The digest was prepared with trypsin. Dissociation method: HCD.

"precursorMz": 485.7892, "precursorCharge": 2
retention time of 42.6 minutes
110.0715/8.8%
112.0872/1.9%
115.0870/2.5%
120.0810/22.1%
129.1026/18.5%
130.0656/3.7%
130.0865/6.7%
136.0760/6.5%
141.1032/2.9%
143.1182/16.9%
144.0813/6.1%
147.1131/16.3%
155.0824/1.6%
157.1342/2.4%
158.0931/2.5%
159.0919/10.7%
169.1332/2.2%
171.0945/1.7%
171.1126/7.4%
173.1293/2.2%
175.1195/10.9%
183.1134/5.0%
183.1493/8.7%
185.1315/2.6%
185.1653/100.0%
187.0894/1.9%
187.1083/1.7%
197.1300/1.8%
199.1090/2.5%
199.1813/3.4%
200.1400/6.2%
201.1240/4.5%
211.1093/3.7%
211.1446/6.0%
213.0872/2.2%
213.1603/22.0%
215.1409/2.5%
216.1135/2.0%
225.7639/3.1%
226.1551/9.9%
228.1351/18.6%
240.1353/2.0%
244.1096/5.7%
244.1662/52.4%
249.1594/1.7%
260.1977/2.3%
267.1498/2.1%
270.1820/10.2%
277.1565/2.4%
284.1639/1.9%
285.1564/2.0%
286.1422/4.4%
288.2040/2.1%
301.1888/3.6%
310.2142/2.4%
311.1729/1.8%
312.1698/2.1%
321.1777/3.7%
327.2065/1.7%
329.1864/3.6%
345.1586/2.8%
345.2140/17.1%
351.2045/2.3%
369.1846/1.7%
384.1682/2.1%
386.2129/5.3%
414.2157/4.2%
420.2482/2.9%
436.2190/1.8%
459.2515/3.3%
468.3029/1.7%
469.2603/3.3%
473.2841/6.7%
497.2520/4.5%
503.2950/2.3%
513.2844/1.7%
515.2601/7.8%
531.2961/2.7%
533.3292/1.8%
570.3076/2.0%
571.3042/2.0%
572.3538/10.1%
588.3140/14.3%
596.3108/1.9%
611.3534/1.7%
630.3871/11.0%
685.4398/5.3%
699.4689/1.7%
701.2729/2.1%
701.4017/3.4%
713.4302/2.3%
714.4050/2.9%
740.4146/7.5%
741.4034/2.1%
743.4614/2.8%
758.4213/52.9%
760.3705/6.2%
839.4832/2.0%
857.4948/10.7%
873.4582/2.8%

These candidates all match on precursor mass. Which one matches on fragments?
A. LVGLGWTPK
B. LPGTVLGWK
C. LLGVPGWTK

The answer is A. Ion matches (b and y): 11 for A, 4 for B and 3 for C.

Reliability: 99%
Ion assignments: 129.1026 is y1-H2O, 130.0865 is y1-NH3, 143.1182 is internal GL-CO, 147.1131 is y1, 159.0919 is immonium W, 171.1126 is internal GL, 185.1653 is a2, 199.1090 is internal TP, 213.1603 is b2, 216.1135 is internal GW-CO, 226.1551 is y2-H2O, 228.1351 is internal GLG, 244.1096 is internal GW, 244.1662 is y2, 270.1820 is b3, 327.2065 is y3-H2O, 345.1586 is internal GWT, 345.2140 is y3, 351.2045 is y6 2+, 414.2157 is internal GLGW, 420.2482 is y8-H2O 2+, 513.2844 is y4-H2O, 531.2961 is y4, 570.3076 is y5-H2O, 588.3140 is y5, 701.4017 is y6, 740.4146 is y7-H2O, 758.4213 is y7, 839.4832 is y8-H2O, 857.4948 is y8